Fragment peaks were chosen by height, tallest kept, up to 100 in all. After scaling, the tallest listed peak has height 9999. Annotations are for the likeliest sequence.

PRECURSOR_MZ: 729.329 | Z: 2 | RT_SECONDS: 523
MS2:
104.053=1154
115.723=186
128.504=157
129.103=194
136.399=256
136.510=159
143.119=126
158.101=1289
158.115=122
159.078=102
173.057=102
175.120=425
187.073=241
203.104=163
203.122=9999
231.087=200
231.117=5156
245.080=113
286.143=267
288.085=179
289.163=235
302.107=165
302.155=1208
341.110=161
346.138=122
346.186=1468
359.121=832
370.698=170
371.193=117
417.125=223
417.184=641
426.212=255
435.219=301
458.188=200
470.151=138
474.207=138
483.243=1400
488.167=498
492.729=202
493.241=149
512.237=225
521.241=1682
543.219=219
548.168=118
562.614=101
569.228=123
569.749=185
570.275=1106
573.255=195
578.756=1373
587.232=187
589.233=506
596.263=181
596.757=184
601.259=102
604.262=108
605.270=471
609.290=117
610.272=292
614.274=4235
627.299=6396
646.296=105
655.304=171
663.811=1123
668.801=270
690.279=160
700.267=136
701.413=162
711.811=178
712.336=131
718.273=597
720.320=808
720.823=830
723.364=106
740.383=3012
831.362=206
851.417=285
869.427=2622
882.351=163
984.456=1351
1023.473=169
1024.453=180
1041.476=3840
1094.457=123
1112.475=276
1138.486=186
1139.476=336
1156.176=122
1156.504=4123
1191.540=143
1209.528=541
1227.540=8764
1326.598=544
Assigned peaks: immonium M 104.053; int. AD-28 159.078; int. DG 173.057; y1 175.120; int. AD 187.073; a2 203.122; b2 231.117; int. DE 245.080; int. VAD 286.143; int. DGD 288.085; y2 289.163; b3 302.155; y3 346.186; int. ADGD 359.121; y7(2+) 370.698; int. DGDE 417.125; b4 417.184; y8-18(2+) 426.212; y8(2+) 435.219; b5 474.207; y4 483.243; y9(2+) 492.729; y10-18(2+) 512.237; y10(2+) 521.241; y11-18(2+) 569.749; y5 570.275; y11(2+) 578.756; b6 589.233; y12-18(2+) 605.270; y6-18 609.290; y6-17 610.272; y12(2+) 614.274; y6 627.299; y13(2+) 663.811; a7 690.279; b7-18 700.267; b7 718.273; precursor-18(2+) 720.320; precursor-17(2+) 720.823; y7-17 723.364; y7 740.383; b8 831.362; y8-18 851.417; y8 869.427; y9 984.456; y10-18 1023.473; y10-17 1024.453; y10 1041.476; b11-18 1094.457; b11 1112.475; y11-18 1138.486; y11-17 1139.476; y11 1156.504; y12-18 1209.528; y12 1227.540; y13 1326.598
Putative peptide: MVADGDEIGSHGNR
How sure: 0.99
Formula: C57H92N20O23S | Backbone bonds with an ion: 13 of 13 | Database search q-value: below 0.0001 | From protein: Glycoside hydrolase/deacetylase, beta/alpha-barrel (DEACI_1891, A0A8S0XWS8) | Protein positions: 98-111 | Precursor neutral mass: 1456.643 Da

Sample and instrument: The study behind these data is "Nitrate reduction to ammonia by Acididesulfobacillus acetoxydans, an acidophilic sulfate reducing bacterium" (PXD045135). Source organism: Acididesulfobacillus acetoxydans. Recorded for this sample: strain: DSM 29876; material: cells; medium: anoxic basal medium with glycerol and yeast extract; time: mid-exponential phase; treatment: nitrate as electron acceptor (20 mM nitrate). Proteins were digested with trypsin. The peptide ions were fragmented by HCD; the mass spectrometer was Orbitrap Exploris 480.